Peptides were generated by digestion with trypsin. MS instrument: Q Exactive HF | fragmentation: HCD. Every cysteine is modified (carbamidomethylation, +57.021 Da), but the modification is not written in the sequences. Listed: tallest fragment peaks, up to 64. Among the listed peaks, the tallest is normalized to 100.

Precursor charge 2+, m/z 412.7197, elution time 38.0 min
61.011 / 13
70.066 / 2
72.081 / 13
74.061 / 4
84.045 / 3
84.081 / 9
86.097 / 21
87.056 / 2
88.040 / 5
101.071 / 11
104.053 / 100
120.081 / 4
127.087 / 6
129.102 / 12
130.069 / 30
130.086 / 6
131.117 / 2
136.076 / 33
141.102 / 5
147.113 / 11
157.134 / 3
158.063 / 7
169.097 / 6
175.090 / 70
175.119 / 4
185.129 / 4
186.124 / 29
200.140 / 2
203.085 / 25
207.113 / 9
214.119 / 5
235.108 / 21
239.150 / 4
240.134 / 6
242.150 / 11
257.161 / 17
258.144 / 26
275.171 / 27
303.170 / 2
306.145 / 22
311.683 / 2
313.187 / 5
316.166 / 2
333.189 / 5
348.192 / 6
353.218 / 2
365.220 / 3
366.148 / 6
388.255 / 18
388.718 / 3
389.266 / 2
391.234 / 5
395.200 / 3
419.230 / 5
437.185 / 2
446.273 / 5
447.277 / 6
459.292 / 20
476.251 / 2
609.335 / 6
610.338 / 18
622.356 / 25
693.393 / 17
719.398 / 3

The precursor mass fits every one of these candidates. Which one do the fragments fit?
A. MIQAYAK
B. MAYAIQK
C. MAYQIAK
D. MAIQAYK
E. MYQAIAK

(B)
Matches (b and y ions) = 2 for A, 10 for B, 7 for C, 6 for D and 2 for E.

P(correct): 0.99
Marked peaks: immonium Q-NH3 (84.045); immonium K-NH3 (84.081); immonium L/I (86.097); immonium Q (101.071); immonium M (104.053); y1-H2O (129.102); y1-NH3 (130.086); immonium Y (136.076); y1 (147.113); AI-CO internal (157.134); a2 (175.090); AI internal (185.129); b2 (203.085); AY-CO internal (207.113); AY internal (235.108); IQ internal (242.150); y2-H2O (257.161); y2-NH3 (258.144); y2 (275.171); y5-NH3++ (303.170); AYA internal (306.145); y5++ (311.683); AIQ internal (313.187); YAI internal (348.192); b3 (366.148); y3 (388.255); AYAI internal (419.230); b4 (437.185); y4 (459.292); YAIQ internal (476.251); y5 (622.356); y6 (693.393)